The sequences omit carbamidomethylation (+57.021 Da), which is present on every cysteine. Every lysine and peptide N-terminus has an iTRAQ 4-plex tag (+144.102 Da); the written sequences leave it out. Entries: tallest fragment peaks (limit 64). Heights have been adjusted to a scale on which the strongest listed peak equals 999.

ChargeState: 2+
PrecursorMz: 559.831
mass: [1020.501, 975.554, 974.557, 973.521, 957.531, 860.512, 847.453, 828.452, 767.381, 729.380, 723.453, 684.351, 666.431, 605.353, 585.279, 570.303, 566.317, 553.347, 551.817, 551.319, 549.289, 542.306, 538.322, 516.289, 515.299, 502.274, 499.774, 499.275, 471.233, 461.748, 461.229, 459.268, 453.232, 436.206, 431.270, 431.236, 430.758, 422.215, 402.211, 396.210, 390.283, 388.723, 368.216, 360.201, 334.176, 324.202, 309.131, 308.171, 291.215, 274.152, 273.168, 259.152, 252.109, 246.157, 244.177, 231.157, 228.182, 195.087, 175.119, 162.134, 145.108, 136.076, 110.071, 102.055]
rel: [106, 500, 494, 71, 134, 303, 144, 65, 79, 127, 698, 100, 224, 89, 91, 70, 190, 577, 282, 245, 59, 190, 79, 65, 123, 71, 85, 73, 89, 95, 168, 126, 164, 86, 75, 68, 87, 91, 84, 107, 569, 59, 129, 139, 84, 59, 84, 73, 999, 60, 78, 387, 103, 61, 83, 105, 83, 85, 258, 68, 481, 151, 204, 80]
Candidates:
1. NHGLYVK (99%)
Mods: only the fixed ones | Elemental formula: C46[13C]6H83N13[15N]2O12 | Calculated monoisotopic mass: 1117.6488 Da | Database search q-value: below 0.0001 | Source protein: Neutral alpha-glucosidase AB (Ganab, Q8BHN3) | Species: Mus musculus | Observed mass: 1117.647 Da | Residues the ladder does not order: none
Peak identities: 291.215 y1+ +K, 390.283 y2+ +V, 553.347 y3+ +Y, 666.431 y4+ +L, 723.453 y5+ +G, 860.512 y6+ +H, 430.758 y6++, 259.152 b1+ +N, 396.210 b2+ +H, 453.232 b3+ +G, 566.317 b4+ +L, 729.380 b5+ +Y, 828.452 b6+ +V, 436.206 b3-NH3+, 549.289 b4-NH3+, 231.157 a1+, 368.216 a2+, 538.322 a4+, 551.319 prec-NH3++, 195.087 internal HG, 308.171 internal HGL, 334.176 internal GLY, 471.233 internal HGLY, 110.071 imm(H), 136.076 imm(Y), 145.108 cleaved tag, 551.817 prec-NH3++ iso1

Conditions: Sample: Mus musculus. Experimental condition: material: sperm; itraq mix: Cmtm4 knockout and wild type. Cleaved with trypsin. These spectra were measured on Q Exactive.